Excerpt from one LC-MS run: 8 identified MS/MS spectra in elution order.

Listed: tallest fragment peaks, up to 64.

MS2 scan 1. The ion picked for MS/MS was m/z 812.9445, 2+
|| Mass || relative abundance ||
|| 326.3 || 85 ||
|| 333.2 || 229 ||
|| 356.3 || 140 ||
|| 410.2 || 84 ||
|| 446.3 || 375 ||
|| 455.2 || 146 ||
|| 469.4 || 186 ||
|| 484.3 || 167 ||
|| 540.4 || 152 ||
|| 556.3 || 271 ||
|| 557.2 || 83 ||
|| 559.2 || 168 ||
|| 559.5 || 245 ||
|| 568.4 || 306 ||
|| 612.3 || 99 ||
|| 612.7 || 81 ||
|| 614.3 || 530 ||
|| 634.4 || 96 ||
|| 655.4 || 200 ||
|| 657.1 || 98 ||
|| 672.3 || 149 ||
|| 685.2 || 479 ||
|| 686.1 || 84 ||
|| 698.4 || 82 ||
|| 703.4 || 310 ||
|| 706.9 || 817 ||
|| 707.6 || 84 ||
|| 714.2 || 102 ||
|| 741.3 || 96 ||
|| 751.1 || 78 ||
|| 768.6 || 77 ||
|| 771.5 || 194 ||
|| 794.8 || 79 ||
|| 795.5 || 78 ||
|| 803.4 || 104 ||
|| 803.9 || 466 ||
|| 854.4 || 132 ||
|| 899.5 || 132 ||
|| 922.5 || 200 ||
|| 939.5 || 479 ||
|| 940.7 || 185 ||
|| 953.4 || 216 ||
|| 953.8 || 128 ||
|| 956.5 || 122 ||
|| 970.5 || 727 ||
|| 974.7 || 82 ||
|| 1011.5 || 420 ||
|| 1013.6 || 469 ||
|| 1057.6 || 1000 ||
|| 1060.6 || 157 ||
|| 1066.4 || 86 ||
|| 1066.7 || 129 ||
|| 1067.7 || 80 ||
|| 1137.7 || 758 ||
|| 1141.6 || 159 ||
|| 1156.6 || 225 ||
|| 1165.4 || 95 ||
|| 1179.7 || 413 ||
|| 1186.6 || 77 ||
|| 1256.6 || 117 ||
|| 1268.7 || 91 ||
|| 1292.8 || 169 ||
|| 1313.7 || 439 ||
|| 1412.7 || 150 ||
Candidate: LLELVSPTSAPGVEGR
Probability correct: 90%
Backbone bonds with an ion: 6 of 15; Order taken from the database: L1-E3, P7-S9, P11-R16
Matched peaks: 356.3 b3, 469.4 b4, 540.4 a5, 568.4 b5, 614.3 y6, 655.4 b6, 685.2 y7, 686.1 y7 13C, 803.9 precursor-H2O^2, 922.5 b9-H2O, 970.5 y10, 1011.5 b10, 1057.6 y11, 1156.6 y12

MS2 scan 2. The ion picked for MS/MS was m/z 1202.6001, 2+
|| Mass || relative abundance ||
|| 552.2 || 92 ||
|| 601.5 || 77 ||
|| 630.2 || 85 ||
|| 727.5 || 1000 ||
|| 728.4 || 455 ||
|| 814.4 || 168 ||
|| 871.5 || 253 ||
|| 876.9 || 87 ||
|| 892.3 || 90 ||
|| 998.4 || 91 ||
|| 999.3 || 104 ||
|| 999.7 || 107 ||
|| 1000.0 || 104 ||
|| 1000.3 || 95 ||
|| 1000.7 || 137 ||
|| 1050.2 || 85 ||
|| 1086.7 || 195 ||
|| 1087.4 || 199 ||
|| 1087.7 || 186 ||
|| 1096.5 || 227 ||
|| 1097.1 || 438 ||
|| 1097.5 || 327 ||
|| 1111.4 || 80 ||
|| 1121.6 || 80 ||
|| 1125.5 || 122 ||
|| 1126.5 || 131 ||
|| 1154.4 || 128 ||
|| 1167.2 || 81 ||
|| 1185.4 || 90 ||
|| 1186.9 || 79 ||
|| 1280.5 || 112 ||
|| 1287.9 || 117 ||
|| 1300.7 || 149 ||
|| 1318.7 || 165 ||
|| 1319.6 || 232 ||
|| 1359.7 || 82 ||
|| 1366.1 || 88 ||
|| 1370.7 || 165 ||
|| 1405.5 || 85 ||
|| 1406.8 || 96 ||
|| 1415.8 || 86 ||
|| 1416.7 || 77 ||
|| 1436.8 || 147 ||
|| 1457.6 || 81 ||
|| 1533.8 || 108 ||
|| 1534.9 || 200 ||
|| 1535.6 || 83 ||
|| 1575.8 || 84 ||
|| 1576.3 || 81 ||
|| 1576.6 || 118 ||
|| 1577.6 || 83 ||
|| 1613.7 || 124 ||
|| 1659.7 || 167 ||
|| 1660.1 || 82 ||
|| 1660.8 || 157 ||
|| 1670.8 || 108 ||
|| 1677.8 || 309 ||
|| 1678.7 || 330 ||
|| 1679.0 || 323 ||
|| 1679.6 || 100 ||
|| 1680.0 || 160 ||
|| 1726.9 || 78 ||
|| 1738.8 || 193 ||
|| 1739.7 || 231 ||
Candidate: VLPSGLVYC[Carbamidomethyl]ETVSGAGSPPGLESK
Probability correct: 90%
Backbone bonds with an ion: 9 of 23; Order taken from the database: V1-L2, P3-V7, E10-V12, G14-A15, P18-K24
Matched peaks: 727.5 y7, 728.4 y7 13C, 814.4 y8, 871.5 y9, 999.7 y11, 1086.7 y12, 1096.5 y22^2, 1300.7 b12-H2O, 1318.7 b12, 1415.8 y15, 1416.7 y15 13C, 1533.8 b15, 1575.8 y16, 1677.8 b17, 1678.7 b17 13C, 1738.8 y17, 1739.7 y17 13C

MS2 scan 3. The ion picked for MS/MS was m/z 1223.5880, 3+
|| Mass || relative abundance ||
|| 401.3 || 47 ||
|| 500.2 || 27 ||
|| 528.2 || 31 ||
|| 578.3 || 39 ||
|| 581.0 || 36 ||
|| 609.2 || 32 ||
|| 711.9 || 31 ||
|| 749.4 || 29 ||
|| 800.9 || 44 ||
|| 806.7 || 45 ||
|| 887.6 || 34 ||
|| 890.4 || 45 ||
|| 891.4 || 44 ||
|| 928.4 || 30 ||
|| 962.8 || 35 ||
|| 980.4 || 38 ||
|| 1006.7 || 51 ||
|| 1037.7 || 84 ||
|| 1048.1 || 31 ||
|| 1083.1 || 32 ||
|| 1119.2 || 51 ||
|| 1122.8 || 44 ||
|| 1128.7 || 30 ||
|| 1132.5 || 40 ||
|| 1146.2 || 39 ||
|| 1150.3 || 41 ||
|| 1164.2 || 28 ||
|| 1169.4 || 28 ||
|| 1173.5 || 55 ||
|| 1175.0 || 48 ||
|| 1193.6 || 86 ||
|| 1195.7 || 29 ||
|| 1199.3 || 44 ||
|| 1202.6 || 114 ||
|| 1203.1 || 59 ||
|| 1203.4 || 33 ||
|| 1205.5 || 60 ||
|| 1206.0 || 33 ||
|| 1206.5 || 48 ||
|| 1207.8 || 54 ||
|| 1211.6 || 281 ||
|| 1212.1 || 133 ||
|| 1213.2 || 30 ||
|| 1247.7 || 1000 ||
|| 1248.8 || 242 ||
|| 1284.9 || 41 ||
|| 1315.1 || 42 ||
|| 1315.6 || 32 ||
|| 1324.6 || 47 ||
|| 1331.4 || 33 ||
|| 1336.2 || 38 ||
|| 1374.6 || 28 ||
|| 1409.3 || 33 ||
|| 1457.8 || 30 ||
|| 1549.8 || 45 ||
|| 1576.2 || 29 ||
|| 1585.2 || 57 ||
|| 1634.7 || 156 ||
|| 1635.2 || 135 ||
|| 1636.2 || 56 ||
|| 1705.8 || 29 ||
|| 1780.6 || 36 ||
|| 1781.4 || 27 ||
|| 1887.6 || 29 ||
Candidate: GAQASAPHLEESAAEDATEEQEAVPLGPQLAAVPER
Probability correct: 90%
Backbone bonds with an ion: 6 of 35; Order taken from the database: G1-V24, P25-L26, G27-Q29, L30-A31, P34-R36
Matched peaks: 401.3 y3, 1037.7 y10, 1202.6 b24-H2O^2, 1211.6 b24^2, 1247.7 y12, 1248.8 y12 13C, 1457.8 b29^2, 1549.8 b31^2, 1585.2 b32^2, 1634.7 b33^2

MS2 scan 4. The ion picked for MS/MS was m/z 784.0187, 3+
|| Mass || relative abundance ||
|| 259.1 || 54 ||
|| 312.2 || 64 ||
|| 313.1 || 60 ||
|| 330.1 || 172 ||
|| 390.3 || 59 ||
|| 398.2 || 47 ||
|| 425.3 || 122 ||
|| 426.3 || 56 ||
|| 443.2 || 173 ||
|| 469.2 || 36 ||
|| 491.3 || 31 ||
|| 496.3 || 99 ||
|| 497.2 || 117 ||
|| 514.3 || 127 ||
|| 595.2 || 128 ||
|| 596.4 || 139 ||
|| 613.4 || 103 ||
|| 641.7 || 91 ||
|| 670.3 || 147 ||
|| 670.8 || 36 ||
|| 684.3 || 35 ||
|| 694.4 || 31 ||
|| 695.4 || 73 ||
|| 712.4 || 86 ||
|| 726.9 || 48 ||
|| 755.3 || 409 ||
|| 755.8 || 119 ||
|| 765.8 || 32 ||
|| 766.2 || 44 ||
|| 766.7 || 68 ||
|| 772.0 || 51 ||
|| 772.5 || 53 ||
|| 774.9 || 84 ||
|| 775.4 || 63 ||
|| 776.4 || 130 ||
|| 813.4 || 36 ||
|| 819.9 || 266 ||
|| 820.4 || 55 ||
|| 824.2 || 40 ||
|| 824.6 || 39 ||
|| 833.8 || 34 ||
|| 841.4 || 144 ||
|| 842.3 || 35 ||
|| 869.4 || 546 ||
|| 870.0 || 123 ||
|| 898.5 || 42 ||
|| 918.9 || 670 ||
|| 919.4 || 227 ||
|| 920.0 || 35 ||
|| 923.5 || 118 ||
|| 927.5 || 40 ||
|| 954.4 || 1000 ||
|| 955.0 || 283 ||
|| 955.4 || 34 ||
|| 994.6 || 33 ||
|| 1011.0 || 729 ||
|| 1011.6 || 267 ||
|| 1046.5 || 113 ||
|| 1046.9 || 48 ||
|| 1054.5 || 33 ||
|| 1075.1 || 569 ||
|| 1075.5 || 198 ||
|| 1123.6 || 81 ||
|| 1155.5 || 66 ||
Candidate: NSGALAVVEGIGDHGC[Carbamidomethyl]EYMTGGR
Probability correct: 99%
Backbone bonds with an ion: 14 of 22; Order taken from the database: N1-S2, D13-C16, Y18-M19, T20-R23
Matched peaks: 259.1 b3, 312.2 b4-H2O, 330.1 b4, 390.3 y4, 425.3 b5-H2O, 443.2 b5, 496.3 b6-H2O, 497.2 b6-NH3 or b11-H2O^2, 514.3 b6, 595.2 b7-H2O, 596.4 b7-NH3, 613.4 b7, 641.7 y11^2, 670.3 y12^2, 684.3 y6, 694.4 b8-H2O, 695.4 b8-NH3, 712.4 b8, 726.9 y13^2, 755.3 y14^2, 813.4 y7, 819.9 y15^2, 833.8 b17^2, 841.4 b9, 842.3 b9 13C, 869.4 y16^2, 898.5 b10, 918.9 y17^2, 954.4 y18^2, 994.6 b11-NH3, 1011.0 y19^2, 1011.6 b11, 1046.5 y20^2, 1075.1 y21^2

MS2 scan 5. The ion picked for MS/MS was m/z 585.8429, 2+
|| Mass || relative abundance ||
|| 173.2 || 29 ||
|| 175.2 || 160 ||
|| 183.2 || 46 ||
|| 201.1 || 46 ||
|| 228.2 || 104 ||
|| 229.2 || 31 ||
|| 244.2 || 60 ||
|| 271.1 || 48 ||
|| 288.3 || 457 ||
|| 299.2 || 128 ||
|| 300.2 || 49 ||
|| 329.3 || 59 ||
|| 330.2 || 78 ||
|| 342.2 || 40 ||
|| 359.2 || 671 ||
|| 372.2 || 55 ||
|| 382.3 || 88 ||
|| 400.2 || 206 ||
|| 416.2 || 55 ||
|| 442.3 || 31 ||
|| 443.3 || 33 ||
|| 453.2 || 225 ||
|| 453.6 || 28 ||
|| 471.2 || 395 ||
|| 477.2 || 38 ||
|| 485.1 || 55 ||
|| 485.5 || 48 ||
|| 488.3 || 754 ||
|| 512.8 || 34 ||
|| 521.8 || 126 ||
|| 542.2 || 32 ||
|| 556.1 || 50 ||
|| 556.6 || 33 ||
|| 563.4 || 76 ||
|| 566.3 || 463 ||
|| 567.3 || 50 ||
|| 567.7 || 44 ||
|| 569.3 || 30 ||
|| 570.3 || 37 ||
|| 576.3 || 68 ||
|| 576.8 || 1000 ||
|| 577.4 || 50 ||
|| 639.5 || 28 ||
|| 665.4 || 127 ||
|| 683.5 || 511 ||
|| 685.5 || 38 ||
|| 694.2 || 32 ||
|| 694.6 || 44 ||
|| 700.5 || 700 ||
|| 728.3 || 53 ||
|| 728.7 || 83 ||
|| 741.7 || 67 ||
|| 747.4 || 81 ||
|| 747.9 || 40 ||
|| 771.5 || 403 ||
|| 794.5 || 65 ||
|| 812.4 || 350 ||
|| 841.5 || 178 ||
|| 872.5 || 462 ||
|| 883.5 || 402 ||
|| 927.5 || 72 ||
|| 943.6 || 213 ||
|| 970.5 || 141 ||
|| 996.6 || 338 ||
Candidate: GAVATALVEALR
Probability correct: 99%
Backbone bonds with an ion: 9 of 11; Order taken from the database: G1-A2, L7-V8
Matched peaks: 175.2 y1, 228.2 b3, 288.3 y2, 299.2 b4, 359.2 y3, 372.2 a5, 382.3 b5-H2O, 400.2 b5, 443.3 a6, 453.2 b6-H2O, 471.2 b6, 488.3 y4, 521.8 y10^2, 566.3 b7-H2O, 567.3 b7-H2O 13C, 569.3 y5-H2O, 570.3 y5-NH3, 576.8 precursor-H2O^2, 665.4 b8-H2O, 683.5 b8, 700.5 y6, 771.5 y7, 794.5 b9-H2O, 812.4 b9, 872.5 y8, 883.5 b10, 943.6 y9, 996.6 b11

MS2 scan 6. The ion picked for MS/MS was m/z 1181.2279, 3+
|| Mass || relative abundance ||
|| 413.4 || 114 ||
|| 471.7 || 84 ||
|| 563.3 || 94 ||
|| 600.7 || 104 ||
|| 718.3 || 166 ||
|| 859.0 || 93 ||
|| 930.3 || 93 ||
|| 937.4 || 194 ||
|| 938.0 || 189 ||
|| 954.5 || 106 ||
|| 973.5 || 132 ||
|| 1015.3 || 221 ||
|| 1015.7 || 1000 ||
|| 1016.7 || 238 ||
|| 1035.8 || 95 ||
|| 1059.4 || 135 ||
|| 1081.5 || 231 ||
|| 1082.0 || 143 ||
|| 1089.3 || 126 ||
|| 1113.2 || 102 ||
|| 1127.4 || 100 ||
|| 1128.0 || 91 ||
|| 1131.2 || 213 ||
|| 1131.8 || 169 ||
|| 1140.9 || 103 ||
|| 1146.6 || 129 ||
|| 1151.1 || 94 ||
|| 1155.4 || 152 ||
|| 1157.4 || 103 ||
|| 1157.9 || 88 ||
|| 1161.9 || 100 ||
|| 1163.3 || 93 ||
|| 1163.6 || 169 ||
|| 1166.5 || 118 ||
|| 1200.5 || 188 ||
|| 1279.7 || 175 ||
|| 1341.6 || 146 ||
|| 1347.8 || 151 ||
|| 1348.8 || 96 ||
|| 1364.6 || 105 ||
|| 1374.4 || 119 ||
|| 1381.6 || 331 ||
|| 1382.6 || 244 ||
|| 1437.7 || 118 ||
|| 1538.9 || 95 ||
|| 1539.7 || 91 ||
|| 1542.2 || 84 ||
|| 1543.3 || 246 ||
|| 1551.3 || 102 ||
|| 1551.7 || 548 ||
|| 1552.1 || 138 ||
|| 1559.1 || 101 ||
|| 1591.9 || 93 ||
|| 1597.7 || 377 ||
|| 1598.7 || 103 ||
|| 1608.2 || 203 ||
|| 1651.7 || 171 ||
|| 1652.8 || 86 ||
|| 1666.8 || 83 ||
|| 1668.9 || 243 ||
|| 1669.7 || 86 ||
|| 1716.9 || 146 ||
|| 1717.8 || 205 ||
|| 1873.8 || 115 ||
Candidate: ANAALPMSDNPEGLSEAPTNTLFGQPASANAATGQK
Probability correct: 90%
Backbone bonds with an ion: 10 of 35; Order taken from the database: A1-A4, P6-M7, S8-E12, G13-L14, S15-E16, P18-L22, G24-Q25, P26-K36
Matched peaks: 937.4 y19^2, 1015.7 y11, 1016.7 y11 13C, 1081.5 y22^2, 1089.3 b22-H2O^2, 1166.5 y24^2, 1200.5 y13, 1347.8 y14, 1348.8 y14 13C, 1364.6 b14-NH3, 1381.6 b14, 1382.6 b14 13C, 1437.7 y29^2, 1551.7 y31^2, 1597.7 b16, 1598.7 b16 13C, 1608.2 y32^2, 1651.7 b17-NH3, 1652.8 b17-NH3 13C, 1668.9 b17, 1873.8 y19

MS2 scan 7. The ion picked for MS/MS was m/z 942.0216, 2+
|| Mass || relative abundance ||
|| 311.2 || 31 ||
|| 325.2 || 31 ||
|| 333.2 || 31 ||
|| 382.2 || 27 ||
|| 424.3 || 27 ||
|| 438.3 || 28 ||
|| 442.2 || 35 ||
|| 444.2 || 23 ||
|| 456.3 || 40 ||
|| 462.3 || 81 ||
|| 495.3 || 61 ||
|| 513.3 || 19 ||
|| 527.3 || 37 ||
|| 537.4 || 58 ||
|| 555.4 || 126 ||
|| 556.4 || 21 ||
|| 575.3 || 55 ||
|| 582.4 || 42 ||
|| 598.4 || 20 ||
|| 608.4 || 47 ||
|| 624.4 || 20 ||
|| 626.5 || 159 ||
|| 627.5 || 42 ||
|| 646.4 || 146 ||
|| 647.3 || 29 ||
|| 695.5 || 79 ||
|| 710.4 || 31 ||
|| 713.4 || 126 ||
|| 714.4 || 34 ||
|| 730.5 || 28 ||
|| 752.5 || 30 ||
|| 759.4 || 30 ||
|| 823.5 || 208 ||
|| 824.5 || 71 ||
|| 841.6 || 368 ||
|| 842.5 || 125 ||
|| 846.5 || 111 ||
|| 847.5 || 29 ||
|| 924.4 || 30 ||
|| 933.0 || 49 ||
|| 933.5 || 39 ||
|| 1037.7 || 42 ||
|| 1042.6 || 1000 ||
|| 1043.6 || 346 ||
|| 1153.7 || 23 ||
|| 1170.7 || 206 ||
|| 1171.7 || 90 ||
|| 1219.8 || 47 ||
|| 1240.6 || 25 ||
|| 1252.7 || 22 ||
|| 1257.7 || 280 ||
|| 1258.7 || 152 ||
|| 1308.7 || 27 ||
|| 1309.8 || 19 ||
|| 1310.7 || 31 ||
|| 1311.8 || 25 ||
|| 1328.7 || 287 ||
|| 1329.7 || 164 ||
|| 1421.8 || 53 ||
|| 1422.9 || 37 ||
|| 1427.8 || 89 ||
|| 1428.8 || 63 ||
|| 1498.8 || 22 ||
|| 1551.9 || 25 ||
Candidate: ALLSAVASQPVSIAIEADK
Probability correct: 99%
Backbone bonds with an ion: 12 of 18; Order taken from the database: A1-S4, P10-V11, A17-K19
Matched peaks: 333.2 y3, 438.3 b5-H2O, 444.2 y4-H2O, 456.3 b5, 462.3 y4, 527.3 a6, 537.4 b6-H2O, 555.4 b6, 556.4 b6 13C, 575.3 y5, 598.4 a7, 608.4 b7-H2O, 626.5 b7, 627.5 b7 13C, 646.4 y6, 647.3 y6 13C, 695.5 b8-H2O, 713.4 b8, 759.4 y7, 823.5 b9-H2O, 841.6 b9, 842.5 b9 13C, 846.5 y8, 847.5 y8 13C, 1037.7 b11, 1042.6 y10, 1043.6 y10 13C, 1153.7 y11-NH3, 1170.7 y11, 1171.7 y11 13C, 1219.8 b13-H2O, 1240.6 y12-NH3, 1257.7 y12, 1258.7 y12 13C, 1308.7 b14, 1309.8 b14 13C, 1310.7 y13-H2O, 1328.7 y13, 1329.7 y13 13C, 1421.8 b15, 1422.9 b15 13C, 1427.8 y14, 1428.8 y14 13C, 1498.8 y15

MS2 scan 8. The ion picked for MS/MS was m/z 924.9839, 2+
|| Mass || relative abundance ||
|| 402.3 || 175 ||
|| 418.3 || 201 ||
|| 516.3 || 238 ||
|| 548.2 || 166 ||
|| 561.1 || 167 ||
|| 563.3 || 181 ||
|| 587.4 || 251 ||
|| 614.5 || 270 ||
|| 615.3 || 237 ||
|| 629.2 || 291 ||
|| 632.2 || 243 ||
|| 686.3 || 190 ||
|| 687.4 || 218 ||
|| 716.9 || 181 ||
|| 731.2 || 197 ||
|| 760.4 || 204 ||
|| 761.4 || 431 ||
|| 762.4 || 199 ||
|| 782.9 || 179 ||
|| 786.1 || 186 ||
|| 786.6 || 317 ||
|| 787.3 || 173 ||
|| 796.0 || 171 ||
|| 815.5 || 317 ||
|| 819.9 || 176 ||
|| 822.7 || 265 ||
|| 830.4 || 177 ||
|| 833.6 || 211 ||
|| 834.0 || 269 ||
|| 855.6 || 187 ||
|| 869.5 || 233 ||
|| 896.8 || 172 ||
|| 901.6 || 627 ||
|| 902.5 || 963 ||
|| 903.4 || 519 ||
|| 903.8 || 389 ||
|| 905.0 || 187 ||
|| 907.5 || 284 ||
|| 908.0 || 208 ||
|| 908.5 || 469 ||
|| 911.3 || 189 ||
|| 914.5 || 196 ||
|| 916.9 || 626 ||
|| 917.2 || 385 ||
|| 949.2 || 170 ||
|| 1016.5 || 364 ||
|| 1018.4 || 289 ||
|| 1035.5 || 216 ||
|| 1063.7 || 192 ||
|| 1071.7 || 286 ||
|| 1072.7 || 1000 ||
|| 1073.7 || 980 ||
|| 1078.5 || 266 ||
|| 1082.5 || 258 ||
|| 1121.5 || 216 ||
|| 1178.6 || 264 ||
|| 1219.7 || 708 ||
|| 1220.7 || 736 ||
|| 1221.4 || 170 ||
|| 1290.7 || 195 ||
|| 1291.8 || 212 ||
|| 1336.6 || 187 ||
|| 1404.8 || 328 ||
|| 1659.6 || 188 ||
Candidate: LAGGFNAFGLSQGNNLIR
Probability correct: 90%
Backbone bonds with an ion: 5 of 17; Order taken from the database: L1-F8, G9-L10, N14-R18
Matched peaks: 418.3 a5, 614.5 b7-NH3, 686.3 y6, 760.4 b8-H2O, 761.4 b8-NH3, 762.4 b8-NH3 13C, 901.6 y8, 916.9 precursor-NH3^2, 1035.5 b11, 1071.7 y10, 1220.7 b13

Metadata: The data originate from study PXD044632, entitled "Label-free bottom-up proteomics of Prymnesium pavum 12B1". The sample comes from Prymnesium parvum. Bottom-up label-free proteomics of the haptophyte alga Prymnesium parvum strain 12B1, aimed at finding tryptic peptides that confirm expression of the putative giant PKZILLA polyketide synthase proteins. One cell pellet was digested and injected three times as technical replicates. Lyophilized cells lysed in urea/SDS buffer, sonicated, reduced (DTT), alkylated (IAA), trypsin digested; nanoLC C18 (150 mm) 183-min gradient, Orbitrap Fusion positive mode, data-dependent HCD with ion-trap MS2. Experimental condition: strain: 12B1; material: lyophilized cell pellet; extract: tryptic peptides (urea/SDS lysate). Digestion enzyme: trypsin. Data were collected with CID fragmentation on Orbitrap Fusion. Expect fragment mass errors of up to 0.5 m/z.